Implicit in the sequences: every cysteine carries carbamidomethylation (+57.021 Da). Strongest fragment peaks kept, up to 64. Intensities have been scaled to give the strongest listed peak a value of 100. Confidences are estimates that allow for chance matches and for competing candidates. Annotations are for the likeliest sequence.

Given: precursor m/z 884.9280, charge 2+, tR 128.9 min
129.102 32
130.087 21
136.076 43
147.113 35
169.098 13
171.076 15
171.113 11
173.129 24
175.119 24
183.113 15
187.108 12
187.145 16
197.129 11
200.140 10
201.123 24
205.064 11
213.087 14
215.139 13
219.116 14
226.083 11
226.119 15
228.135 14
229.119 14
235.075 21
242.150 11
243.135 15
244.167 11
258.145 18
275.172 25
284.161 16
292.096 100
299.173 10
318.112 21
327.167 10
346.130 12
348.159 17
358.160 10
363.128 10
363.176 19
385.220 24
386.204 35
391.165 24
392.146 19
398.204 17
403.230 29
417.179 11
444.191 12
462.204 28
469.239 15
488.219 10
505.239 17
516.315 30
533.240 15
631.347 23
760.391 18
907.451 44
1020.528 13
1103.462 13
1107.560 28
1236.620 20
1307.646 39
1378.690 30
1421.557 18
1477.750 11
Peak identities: [(129.102, "y(1)-H2O"), (130.087, "y(1)-NH3"), (147.113, "y(1)"), (171.113, "internal VA"), (173.129, "internal SI-CO"), (183.113, "internal SI-H2O"), (201.123, "internal SI"), (205.064, "internal GM(+15.99)"), (229.119, "internal DI"), (242.150, "internal IQ"), (258.145, "y(2)-NH3"), (275.172, "y(2)"), (292.096, "b(3)"), (327.167, "b(4)-CH4SO"), (358.160, "internal EDI"), (385.220, "y(3)-H2O"), (386.204, "y(3)-NH3"), (391.165, "b(4)"), (392.146, "internal FED"), (398.204, "b(5)-CH4SO"), (403.230, "y(3)"), (444.191, "b(5)-H2O"), (462.204, "b(5)"), (469.239, "b(6)-CH4SO"), (516.315, "y(4)"), (533.240, "b(6)"), (631.347, "y(5)"), (760.391, "y(6)"), (907.451, "y(7)"), (1020.528, "y(8)"), (1107.560, "y(9)"), (1236.620, "y(10)"), (1307.646, "y(11)"), (1378.690, "y(12)"), (1477.750, "y(13)")]
Call: SGM(+15.99)VAAESIFEDIQQK [0.99]
Calculated monoisotopic mass: 1767.8349 Da
Precursor error: +3.7 ppm
Matched intensity: 65%
Cleavages seen: 13 of 15
From protein: Electron transfer flavoprotein-ubiquinone oxidoreductase, mitochondrial (let-721, Q11190)
Protein's organism: Caenorhabditis elegans
Measured neutral mass: 1767.841 Da
Residues whose order the peaks leave open: S1-M3

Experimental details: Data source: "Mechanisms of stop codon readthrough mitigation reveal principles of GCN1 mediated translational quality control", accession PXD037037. Organisms in this study: Caenorhabditis elegans and Homo sapiens. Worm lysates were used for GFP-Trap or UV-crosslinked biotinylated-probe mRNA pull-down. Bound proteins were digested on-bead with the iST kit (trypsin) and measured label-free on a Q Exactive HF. The enzyme used for digestion was trypsin. Instrument used: Q Exactive HF. Fragmentation used: HCD.